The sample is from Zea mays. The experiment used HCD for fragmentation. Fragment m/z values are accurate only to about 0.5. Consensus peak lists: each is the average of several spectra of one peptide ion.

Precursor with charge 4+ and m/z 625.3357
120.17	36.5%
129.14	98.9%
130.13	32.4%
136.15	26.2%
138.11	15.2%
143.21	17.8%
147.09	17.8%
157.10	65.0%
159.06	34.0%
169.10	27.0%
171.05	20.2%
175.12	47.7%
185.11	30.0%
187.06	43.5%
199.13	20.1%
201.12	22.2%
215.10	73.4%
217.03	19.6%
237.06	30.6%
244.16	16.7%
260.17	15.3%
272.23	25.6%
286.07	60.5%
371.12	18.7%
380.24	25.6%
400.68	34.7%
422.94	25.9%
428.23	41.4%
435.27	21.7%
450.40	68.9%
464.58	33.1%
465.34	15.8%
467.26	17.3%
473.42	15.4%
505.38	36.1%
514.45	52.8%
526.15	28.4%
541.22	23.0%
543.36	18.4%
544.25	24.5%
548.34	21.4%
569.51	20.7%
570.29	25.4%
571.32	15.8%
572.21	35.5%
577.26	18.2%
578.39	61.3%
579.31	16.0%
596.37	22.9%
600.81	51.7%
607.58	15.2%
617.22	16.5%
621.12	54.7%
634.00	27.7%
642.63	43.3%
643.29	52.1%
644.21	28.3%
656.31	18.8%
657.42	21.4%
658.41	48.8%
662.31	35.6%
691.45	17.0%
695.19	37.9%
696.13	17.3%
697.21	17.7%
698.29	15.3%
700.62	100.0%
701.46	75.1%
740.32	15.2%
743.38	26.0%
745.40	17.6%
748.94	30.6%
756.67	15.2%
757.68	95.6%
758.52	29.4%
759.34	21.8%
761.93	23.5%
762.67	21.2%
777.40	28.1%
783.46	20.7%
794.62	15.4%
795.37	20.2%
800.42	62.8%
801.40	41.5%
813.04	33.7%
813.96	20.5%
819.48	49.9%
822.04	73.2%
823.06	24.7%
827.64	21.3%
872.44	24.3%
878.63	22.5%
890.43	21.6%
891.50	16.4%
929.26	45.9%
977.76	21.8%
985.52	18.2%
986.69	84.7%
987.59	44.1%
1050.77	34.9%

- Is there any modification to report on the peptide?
  No, none to report.

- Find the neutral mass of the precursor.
  The m/z less the proton mass (1.00728), all multiplied by 4, is 2497.314 Da.

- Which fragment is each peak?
  y1 +R 175.12 | y4 +IVR 543.36 | y11 2+ 643.29 | y12 2+ +D 700.62 | y13 2+ +N 757.68 | y13 3+ 505.38 | y14 2+ +E 822.04 | y16 2+ +TL 929.26 | y17 2+ +D 986.69 | y18 2+ +K 1050.77 | b2 +VD 215.10 | b3 +A 286.07 | b9 985.52 | y1-H2O 157.10 | y7-NH3 783.46 | a2 187.06 | y6 or b7 743.38 | y7 or b14 2+ 800.42 | y15 2+ or b16 2+ 878.63 | prec-H2O 4+ 621.12

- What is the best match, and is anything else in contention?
  1) VDAIKDTLENDEQKVGAEIVRR - 99%

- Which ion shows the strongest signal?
  Identity of m/z 700.62: y12 2+ - the last 12 residues (DEQKVGAEIVRR), charge 2+.

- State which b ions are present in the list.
  b2, b3 and b9.

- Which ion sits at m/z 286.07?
  m/z 286.07 is identified as b3, representing the first 3 residues (VDA), charge 1+.